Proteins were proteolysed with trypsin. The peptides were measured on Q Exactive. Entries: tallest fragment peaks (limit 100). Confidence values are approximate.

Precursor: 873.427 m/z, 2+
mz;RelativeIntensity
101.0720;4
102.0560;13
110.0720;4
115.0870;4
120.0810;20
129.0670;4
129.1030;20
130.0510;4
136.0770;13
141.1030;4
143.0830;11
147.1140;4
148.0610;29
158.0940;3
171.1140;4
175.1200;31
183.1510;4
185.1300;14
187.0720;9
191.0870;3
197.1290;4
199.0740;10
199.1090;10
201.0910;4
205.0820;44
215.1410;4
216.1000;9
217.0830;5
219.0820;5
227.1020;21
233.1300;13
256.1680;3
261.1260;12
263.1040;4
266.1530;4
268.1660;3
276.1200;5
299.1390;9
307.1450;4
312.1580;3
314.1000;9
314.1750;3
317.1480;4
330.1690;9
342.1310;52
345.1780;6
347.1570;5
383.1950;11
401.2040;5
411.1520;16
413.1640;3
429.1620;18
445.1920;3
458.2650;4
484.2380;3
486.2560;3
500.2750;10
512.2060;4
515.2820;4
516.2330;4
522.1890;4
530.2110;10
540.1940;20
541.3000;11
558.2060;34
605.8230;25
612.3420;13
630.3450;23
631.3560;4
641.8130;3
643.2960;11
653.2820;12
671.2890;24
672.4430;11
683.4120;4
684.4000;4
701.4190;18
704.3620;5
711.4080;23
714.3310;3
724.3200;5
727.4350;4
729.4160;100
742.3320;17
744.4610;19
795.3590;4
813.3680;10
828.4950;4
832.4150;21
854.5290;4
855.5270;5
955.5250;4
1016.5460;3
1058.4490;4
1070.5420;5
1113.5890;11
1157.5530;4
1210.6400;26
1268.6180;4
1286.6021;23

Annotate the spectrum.
102.0560 is imm E, 130.0510 is y1-18, 148.0610 is y1, 187.0720 is y2-18, 205.0820 is y2, 256.1680 is int(LAA), 268.1660 is int(AVP), 276.1200 is y3, 312.1580 is int(TDL-18), 330.1690 is int(TDL), 342.1310 is int(PED), 345.1780 is b3, 347.1570 is y4, 401.2040 is int(DLTA), 429.1620 is int(PEDS), 445.1920 is int(DSEL), 458.2650 is b4, 541.3000 is b5-18, 558.2060 is int(PEDSE), 612.3420 is b6-18, 630.3450 is b6, 671.2890 is int(PEDSEL), 701.4190 is a7, 711.4080 is b7-18, 729.4160 is b7, 955.5250 is b9, 1070.5420 is b10, 1268.6180 is b12-18, 1286.6021 is b12

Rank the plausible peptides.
{"KTDLTAVPEDSELAAGE": "99%"}

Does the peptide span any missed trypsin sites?
Yes; the enzyme missed 1, after K1.

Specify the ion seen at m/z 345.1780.
m/z 345.1780 is labelled b3, which refers to the first 3 residues (KTD), charge 1+.

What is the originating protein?
glucokinase (NCU00575, Q7SF75), residues 754 to 770.